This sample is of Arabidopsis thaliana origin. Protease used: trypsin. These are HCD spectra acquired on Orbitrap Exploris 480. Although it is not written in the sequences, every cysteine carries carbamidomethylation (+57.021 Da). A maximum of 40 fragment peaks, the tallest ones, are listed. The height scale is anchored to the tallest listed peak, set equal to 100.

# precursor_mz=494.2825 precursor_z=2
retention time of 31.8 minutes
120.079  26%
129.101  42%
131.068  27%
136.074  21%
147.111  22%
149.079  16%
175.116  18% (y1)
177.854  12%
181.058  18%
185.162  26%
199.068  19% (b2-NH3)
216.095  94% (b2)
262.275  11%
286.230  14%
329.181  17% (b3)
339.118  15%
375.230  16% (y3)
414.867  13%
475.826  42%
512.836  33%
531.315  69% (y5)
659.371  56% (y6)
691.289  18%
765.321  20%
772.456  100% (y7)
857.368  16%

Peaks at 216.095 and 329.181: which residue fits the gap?
The difference is 113.086, which corresponds to leucine or isoleucine (L/I), residue mass 113.084.

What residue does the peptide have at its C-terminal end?
Arginine (R).

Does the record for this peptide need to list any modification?
No, nothing to report.

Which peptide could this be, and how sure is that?
SQLQGVSLR
Conf.: 99%
Could also be: -

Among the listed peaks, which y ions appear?
y1, y3, y5, y6 and y7.

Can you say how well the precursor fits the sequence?
Error in ppm: -0.5 (calculated m/z 494.2827).